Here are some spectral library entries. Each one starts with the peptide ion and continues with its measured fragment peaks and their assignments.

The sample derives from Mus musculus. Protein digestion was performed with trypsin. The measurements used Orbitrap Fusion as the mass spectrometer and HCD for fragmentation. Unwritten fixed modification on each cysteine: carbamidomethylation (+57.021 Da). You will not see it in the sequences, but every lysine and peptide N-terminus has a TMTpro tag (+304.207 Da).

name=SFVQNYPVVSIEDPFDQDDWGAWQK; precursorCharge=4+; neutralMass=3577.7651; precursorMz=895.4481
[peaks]
136.076 41 immonium Y
159.092 60 immonium W
169.134 26 PV-CO internal
170.061 9
173.495 53
173.505 37
197.129 35 PV internal
217.134 10
243.110 9 QN internal
296.198 16 PVV internal
319.696 13
360.157 19 DPF internal
365.220 14
383.231 14 y3 2+
383.726 23
392.250 9 b1
440.748 29
451.322 76 y1
476.616 8
488.217 8 PFDQ internal
513.768 13
522.280 38
539.318 40 b2
562.355 25 y2-NH3
579.381 65 y2
603.243 18 PFDQD internal
610.392 8 a3
638.387 54 b3
718.269 26 PFDQDD internal
740.385 11
765.461 55 y3
766.449 55 b4
836.497 17 y4
879.482 8
880.488 98 b5
893.520 39 y5
1015.557 20 a6
1043.552 100 b6
1079.600 13 y6
1239.677 10 b8
Assignment confidence: 99%

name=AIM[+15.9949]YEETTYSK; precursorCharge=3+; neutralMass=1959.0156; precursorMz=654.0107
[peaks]
102.055 20 immonium E
110.071 19
136.076 79 immonium Y
169.098 11
173.496 62
173.506 22
175.119 10
185.092 16
216.098 9
230.171 19
237.124 11
293.114 19 YE internal
305.216 21 tag ion
318.690 43
323.226 11
353.724 10
354.227 10
362.237 11
376.252 13 b1
388.290 12
440.286 12
451.322 91 y1
489.338 55 b2
538.355 100 y2
564.405 12
572.374 19 b3-CH4SO
586.966 33
609.392 11
610.644 34
610.978 45
636.374 91 b3
686.688 10
701.418 39 y3
706.445 36
744.425 10
799.438 27 b4
854.440 10
864.489 18
928.478 18 b5
993.523 14 b6-CH4SO
Assignment confidence: 99%